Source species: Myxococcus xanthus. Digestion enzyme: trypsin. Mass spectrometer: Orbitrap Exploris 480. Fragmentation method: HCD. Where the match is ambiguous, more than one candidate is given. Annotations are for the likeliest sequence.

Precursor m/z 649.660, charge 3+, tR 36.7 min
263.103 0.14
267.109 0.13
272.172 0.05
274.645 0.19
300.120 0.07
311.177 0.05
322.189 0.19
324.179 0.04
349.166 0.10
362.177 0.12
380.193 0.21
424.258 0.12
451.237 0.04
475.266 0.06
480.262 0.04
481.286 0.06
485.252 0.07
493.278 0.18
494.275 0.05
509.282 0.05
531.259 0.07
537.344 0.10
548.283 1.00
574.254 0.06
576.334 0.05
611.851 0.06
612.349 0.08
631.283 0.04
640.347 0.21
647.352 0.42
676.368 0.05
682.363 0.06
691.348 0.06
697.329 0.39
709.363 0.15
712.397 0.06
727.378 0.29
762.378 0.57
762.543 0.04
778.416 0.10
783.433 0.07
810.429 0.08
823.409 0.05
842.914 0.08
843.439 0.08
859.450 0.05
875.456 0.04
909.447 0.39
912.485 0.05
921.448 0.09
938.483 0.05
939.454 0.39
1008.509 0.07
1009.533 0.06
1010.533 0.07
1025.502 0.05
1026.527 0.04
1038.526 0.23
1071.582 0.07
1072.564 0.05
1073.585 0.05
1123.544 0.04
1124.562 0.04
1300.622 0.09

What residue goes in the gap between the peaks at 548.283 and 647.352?
Difference 99.069, in line with valine (V) (residue mass 99.068).

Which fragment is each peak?
322.19 y2, 548.28 y4, 274.65 y4 2+, 647.35 y5, 324.18 y5 2+, 762.38 y6, 909.45 y7, 1008.51 y8, 1123.54 y9, 267.11 b2, 380.19 b3, 493.28 b4, 640.35 b5, 727.38 b6, 939.45 b8, 1038.53 b9, 1300.62 b11, 531.26 y4-NH3, 475.27 b4-H2O, 709.36 b6-H2O, 921.45 b8-H2O, 691.35 b12-H2O 2+, 612.35 a5, 1010.53 a9, 263.10 FD internal, 300.12 SPD internal, 574.25 PDVFD internal

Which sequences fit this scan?
EHLLFSPDVFDVPEFR
Confidence in the match: 0.99

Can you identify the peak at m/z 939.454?
The peak at m/z 939.454 is b8: the first 8 residues (EHLLFSPD), charge 1+.